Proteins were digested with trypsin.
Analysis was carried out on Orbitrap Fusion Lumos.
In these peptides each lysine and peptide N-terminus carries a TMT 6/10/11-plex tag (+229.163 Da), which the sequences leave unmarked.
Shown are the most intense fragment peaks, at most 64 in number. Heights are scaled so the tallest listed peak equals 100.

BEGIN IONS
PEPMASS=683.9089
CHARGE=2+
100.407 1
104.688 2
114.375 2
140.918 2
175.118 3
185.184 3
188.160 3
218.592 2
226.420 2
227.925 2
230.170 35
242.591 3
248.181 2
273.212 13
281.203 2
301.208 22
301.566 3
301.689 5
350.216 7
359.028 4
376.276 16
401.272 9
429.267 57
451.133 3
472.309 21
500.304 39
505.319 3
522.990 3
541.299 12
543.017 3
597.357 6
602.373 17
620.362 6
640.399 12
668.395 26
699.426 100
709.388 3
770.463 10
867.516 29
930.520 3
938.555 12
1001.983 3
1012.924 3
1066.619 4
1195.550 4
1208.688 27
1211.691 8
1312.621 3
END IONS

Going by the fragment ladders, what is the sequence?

Precursor: m/z 683.9089; charge: 2+; neutral mass: 1365.803 Da.

y ladder, starting at 19.018 for water plus a proton, read from the C-terminus:
y1 376.276: +357.258 = K(+229.16)
y2 505.319: +129.043 = E
y3 602.373: +97.054 = P
y4 699.426: +97.053 = P
y5 770.463: +71.037 = A
y6 867.516: +97.053 = P
y7 938.555: +71.039 = A
y8 1066.619: +128.064 = Q
MH+ - last y ion: 300.19 = A with the terminal +229.16

b series, read from the N-terminus, starting from a proton (1.007):
b1 301.208: +300.201 = A with the terminal +229.16
b2 429.267: +128.059 = Q
b3 500.304: +71.037 = A
b4 597.357: +97.053 = P
b5 668.395: +71.038 = A

The match is the peptide AQAPAPPEK. Its calculated mass is 1365.802 Da.

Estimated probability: 0.99
What each peak is:
tag ion 230.170
a1 273.212
b1 301.208
y4 2+ 350.216
y1 376.276
a2 401.272
b2 429.267
a3 472.309
b3 500.304
y2 505.319
b4 597.357
y3 602.373
a5 640.399
b5 668.395
y4 699.426
y5 770.463
y6 867.516
y7 938.555
y8 1066.619